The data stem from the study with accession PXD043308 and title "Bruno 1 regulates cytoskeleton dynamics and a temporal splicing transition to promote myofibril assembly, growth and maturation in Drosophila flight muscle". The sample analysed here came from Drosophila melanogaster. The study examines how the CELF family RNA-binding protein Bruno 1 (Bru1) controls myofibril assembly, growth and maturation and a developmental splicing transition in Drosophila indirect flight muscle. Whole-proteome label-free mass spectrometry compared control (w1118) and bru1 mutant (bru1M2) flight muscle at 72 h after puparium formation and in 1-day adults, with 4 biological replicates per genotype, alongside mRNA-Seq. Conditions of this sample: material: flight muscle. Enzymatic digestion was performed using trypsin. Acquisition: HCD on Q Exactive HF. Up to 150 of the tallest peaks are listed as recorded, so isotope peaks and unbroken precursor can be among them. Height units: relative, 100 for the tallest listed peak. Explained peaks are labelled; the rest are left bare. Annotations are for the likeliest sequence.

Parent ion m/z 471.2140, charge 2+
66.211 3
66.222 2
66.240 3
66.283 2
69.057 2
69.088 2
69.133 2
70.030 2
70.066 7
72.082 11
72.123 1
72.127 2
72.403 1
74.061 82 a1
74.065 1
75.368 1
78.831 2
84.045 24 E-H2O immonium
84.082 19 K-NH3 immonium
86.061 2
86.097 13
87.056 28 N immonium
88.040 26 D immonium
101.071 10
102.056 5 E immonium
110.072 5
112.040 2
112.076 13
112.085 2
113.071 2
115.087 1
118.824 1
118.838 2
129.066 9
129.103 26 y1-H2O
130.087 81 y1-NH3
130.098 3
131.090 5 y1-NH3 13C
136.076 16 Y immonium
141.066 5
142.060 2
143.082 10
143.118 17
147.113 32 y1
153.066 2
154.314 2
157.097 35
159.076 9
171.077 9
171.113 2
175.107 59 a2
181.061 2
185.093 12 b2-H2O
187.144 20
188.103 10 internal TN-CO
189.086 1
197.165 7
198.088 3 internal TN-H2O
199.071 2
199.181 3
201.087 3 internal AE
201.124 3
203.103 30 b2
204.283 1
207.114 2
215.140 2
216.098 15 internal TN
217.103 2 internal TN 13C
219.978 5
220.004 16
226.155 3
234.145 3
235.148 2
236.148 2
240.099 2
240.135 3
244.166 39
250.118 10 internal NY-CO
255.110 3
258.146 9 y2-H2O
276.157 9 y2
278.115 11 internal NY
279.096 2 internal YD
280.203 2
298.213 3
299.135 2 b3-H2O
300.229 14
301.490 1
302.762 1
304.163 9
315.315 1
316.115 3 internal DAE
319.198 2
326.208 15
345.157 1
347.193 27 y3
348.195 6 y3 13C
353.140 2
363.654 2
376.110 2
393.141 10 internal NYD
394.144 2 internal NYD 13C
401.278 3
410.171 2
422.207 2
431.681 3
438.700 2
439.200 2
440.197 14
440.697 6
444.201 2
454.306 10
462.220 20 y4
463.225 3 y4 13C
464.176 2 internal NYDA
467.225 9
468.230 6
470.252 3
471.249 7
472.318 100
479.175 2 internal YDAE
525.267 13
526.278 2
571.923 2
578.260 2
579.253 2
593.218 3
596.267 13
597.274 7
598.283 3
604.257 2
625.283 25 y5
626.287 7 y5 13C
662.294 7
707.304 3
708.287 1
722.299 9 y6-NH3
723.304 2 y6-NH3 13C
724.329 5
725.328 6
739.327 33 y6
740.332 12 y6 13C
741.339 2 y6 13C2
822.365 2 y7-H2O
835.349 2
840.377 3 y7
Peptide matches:
- TTNYDAEK - 0.99
Elemental formula: C39H60N10O17
Mass error: -0.4 ppm
Share of listed intensity explained: 53%
Cleavages seen: 7 of 7
Source protein: Myofilin, isoform O (Mf, A0A0B4KG65)
Organism: Drosophila melanogaster
Measured neutral mass: 940.413 Da